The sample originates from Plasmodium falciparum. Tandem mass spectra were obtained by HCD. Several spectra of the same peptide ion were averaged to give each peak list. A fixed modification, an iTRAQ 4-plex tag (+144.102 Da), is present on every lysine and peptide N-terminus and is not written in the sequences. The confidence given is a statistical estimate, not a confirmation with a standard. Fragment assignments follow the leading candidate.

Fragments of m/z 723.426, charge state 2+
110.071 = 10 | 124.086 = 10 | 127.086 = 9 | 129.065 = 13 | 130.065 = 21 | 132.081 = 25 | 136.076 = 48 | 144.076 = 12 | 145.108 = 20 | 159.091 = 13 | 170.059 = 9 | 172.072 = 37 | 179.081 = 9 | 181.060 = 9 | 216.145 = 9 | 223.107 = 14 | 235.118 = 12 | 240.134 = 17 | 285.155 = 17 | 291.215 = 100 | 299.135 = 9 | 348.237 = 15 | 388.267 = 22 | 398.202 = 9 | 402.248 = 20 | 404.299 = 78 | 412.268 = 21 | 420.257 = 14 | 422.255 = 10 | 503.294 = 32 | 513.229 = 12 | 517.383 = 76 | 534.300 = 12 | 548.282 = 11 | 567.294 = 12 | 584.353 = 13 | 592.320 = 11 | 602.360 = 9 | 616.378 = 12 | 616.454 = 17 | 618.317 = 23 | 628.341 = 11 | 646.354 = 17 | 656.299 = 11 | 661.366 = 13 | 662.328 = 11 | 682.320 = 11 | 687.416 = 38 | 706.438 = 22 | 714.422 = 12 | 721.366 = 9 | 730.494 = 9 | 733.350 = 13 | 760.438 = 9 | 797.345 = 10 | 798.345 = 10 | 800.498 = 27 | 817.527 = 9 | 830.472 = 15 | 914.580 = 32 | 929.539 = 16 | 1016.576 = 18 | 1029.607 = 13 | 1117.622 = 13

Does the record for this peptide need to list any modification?
No, there is none to report.

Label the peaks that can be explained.
145.11 -> intact tag | 216.15 -> b1 | 412.27 -> b3-H2O | 503.29 -> y4 | 616.38 -> y5 | 628.34 -> b5-H2O | 646.35 -> b5 | 687.42 -> y6 | 714.42 -> p-H2O²⁺ | 800.50 -> y7 | 830.47 -> b7 | 929.54 -> y8 | 1016.58 -> y9 | 1117.62 -> y10

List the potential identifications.
ALTSEIALLQSR
Probability correct: 99%
Alternatives: -

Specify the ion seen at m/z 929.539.
m/z 929.539 is y8: the last 8 residues (EIALLQSR), charge 1+.

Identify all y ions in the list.
y4, y5, y6, y7, y8, y9 and y10.